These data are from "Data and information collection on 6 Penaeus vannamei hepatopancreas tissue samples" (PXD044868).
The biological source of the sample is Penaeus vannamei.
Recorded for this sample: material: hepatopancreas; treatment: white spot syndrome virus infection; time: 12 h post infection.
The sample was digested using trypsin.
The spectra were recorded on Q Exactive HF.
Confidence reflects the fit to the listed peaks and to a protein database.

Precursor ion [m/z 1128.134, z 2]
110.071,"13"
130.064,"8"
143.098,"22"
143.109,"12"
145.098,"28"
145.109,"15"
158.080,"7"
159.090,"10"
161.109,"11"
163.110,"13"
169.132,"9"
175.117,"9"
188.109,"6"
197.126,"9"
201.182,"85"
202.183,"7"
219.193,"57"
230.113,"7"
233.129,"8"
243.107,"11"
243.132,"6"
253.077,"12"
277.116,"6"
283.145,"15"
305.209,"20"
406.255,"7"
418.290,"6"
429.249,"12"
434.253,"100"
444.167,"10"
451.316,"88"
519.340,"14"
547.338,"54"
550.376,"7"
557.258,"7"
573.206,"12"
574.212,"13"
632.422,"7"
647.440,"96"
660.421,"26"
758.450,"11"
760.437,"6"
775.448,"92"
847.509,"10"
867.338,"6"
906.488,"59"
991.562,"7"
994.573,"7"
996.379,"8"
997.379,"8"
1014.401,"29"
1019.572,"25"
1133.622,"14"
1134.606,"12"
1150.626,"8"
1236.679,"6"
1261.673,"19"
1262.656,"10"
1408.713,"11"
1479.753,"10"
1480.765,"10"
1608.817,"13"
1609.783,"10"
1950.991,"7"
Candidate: (+304.21)-ELLDMINQFAEPVK(+304.21)
P(correct): 99%
Modifications: an iTRAQ 8-plex tag on the N-terminus and an iTRAQ 8-plex tag on K14
Formula: C88[13C]14H167N23[15N]2O29S
Calculated mass: 2254.2493 Da
Protein: Laminin subunit alpha (C7M84_002668, A0A423TQC0)
Organism: Penaeus vannamei
Neutral mass: 2254.253 Da
Peak identities: 434.253 -> b1; 647.440 -> y3; 775.448 -> b4; 451.316 -> y1; 906.488 -> b5; 547.338 -> b2; 660.421 -> b3; 1019.572 -> b6; 305.209 -> whole tag; 1261.673 -> b8; 1133.622 -> b7; 519.340 -> a2; 1608.817 -> b11; 243.107 -> internal-NQ; 847.509 -> y5; 169.132 -> internal-PV-CO; 197.126 -> internal-PV; 406.255 -> a1; 632.422 -> a3; 1236.679 -> y8